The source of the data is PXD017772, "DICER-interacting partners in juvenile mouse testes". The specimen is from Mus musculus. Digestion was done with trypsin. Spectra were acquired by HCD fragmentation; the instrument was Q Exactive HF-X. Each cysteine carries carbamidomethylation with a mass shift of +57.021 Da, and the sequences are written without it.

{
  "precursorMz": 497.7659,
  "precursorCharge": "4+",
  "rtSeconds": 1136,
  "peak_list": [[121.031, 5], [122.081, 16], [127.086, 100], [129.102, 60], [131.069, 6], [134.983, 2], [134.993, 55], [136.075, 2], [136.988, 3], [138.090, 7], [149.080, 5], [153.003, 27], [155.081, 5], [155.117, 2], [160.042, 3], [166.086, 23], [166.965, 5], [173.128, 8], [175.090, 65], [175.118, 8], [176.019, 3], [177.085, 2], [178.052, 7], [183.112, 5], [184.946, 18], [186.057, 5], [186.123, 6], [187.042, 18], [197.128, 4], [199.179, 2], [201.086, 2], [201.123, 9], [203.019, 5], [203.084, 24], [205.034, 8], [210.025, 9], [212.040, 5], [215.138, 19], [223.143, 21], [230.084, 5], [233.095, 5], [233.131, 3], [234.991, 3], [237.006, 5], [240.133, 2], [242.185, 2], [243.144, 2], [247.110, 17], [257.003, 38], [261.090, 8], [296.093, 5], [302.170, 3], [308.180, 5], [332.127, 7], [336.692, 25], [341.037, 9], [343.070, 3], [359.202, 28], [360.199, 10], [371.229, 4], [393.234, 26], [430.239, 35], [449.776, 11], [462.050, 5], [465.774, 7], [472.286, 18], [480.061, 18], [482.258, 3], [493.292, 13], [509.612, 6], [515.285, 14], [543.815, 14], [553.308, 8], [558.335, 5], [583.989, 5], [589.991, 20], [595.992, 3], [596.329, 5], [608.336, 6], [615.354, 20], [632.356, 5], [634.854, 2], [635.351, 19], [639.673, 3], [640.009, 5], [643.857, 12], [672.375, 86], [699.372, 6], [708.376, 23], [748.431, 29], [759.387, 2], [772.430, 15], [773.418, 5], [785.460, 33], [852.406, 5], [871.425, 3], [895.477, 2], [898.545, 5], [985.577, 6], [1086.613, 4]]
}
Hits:
* AMEIKEAETSLLGGKAPSR (0.99)
PTMs: none
Calculated monoisotopic mass: 1987.0408 Da
Precursor error: -3.2 ppm
Source protein: Nephrocystin-3 (Nphp3, Q7TNH6)
Location: 1282-1300
Protein's organism: Mus musculus
Observed mass: 1987.034 Da
Peaks accounted for:
  173.128 int SL-CO
  175.090 a2
  175.118 y1
  183.112 int SL-H2O
  186.123 int GK
  201.086 int EA
  201.123 int SL
  203.084 b2
  233.095 int ME-CO
  242.185 int IK
  243.144 int GGK
  261.090 int ME
  302.170 int TSL
  308.180 y6^2
  332.127 b3
  336.692 y7^2
  359.202 y3
  371.229 int EIK
  393.234 y8^2
  430.239 y4
  449.776 y9^2
  493.292 y10^2
  515.285 y15^3
  543.815 y11^2
  558.335 y5
  595.992 y17^3
  596.329 y17^3 isotope
  608.336 y12^2
  615.354 y6
  634.854 y13-H2O^2
  639.673 y18^3
  640.009 y18^3 isotope
  643.857 y13^2
  672.375 y7
  699.372 y14-H2O^2
  708.376 y14^2
  772.430 y15^2
  785.460 y8
  898.545 y9
  985.577 y10
  1086.613 y11